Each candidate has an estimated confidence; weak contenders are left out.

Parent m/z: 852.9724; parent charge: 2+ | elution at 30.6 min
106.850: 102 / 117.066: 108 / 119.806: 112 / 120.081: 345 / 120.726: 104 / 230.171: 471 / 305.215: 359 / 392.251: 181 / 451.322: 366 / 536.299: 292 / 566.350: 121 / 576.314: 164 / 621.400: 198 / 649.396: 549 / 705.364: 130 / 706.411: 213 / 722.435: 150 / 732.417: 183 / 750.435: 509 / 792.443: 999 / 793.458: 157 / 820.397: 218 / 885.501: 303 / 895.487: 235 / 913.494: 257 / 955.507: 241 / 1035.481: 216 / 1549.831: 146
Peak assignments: 451.32 y1; 566.35 y2; 792.44 y4; 955.51 y5; 392.25 b1; 536.30 b3; 649.40 b4; 750.44 b5; 913.49 b6; 576.31 y7-H2O^2+; 732.42 b5-H2O; 895.49 b6-H2O; 722.44 a5; 885.50 a6; 305.22 tag ion
Candidate: (tmtpro)-SSGLTYPEDK(tmtpro)
Conf.: 99%
Molecular formula: C63[13C]14H123N13[15N]4O25
Bonds covered: 7 of 9
Protein match: E3 ubiquitin-protein ligase UBR3 (Ubr3, Q5U430)
Observed mass: 1703.930 Da

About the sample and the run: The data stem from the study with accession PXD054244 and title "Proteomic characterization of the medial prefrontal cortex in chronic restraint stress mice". The sample was obtained from Mus musculus. The sample: material: medial prefrontal cortex. Peptides were produced with trypsin as the protease. Analysis was carried out on Orbitrap Fusion Lumos.